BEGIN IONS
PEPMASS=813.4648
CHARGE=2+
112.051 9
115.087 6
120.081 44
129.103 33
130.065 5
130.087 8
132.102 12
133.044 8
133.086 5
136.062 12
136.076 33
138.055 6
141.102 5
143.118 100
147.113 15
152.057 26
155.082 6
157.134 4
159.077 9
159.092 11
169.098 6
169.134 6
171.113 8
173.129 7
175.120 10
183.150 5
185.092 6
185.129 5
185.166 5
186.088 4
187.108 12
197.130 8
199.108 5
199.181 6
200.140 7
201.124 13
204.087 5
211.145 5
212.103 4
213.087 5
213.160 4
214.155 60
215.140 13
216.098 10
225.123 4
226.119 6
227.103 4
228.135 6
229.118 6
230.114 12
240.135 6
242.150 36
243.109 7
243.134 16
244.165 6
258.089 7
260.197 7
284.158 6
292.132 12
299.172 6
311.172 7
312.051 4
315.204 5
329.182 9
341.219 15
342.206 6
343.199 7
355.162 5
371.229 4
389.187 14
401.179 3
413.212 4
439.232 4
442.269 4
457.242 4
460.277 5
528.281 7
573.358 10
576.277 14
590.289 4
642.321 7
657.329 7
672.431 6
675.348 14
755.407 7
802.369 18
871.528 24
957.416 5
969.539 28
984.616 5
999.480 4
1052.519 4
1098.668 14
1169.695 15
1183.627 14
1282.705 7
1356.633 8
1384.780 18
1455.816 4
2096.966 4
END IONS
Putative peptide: [+57.0215]-LASQANIAQVLAELK
Est. probability: 85%
Other possibilities: none close
PTMs: carbamidomethylation on the N-terminus
Formula: C71H124N20O23
Theoretical neutral mass: 1624.9148 Da
Mass error: +0.1 ppm
Intensity explained: 40%
Bond coverage: 12 of 14
Observed mass: 1624.915 Da
Order not fixed by the main ion series: A8-Q9, A12-E13
Annotation: 147.113 = y(1) | 260.197 = y(2) | 460.277 = y(4) | 573.358 = y(5) | 672.431 = y(6) | 871.528 = y(8) | 984.616 = y(9) | 1169.695 = y(11) | 1384.780 = y(13) | 1455.816 = y(14) | 171.113 = b(1) | 242.150 = b(2) | 329.182 = b(3) | 457.242 = b(4) | 528.281 = b(5) | 642.321 = b(6) | 755.407 = b(7) | 129.103 = y(1)-H2O | 130.087 = y(1)-NH3 | 371.229 = y(3)-H2O | 442.269 = y(4)-H2O | 311.172 = b(3)-H2O | 439.232 = b(4)-H2O | 143.118 = a(1) | 214.155 = a(2) | 299.172 = ANI internal | 341.219 = QVL internal | 401.179 = SQAN internal

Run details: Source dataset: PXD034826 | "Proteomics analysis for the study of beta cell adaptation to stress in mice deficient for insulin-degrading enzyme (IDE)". Origin (species): Mus musculus. Peptides were generated by digestion with trypsin. Instrument: timsTOF. The software merged each recognised isotope cluster into one peak at charge 1.